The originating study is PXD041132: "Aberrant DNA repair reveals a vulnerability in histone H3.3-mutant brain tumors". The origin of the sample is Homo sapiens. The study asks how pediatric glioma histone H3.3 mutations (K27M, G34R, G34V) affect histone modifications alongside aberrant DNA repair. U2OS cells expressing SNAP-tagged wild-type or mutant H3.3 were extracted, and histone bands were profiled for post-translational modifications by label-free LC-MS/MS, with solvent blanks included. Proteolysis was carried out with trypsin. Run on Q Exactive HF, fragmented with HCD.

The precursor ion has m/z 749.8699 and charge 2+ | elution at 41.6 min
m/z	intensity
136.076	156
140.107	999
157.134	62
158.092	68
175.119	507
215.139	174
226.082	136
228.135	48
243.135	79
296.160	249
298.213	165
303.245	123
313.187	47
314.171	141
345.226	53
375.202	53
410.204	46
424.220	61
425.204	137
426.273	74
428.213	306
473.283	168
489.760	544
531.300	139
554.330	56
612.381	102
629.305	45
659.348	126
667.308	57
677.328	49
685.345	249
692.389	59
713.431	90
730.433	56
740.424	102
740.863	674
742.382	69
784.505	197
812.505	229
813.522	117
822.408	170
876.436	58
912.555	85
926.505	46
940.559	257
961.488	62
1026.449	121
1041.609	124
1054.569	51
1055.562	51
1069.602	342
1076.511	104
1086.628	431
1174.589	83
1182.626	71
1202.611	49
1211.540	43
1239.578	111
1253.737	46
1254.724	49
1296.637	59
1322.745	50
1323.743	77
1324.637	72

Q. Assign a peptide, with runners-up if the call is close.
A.
#1 ELYDRYGEQGLR - firm

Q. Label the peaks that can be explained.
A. y1 175.119, y3 345.226, y4 473.283, y6 659.348, y7 822.408, y8 2+ 489.760, y11 2+ 685.345, b2 243.135, b5 677.328, b8 1026.449, b10 1211.540, b11 1324.637, y1-NH3 158.092, y8-NH3 961.488, y9-NH3 1076.511, y10-NH3 1239.578, a2 215.139, parent-H2O 2+ 740.863, int(EQGL) 428.213, immonium Y 136.076

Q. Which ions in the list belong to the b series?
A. b2, b5, b8, b10 and b11.

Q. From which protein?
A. DnaJ homolog subfamily A member 2 (DNAJA2, O60884), residues 64 to 75.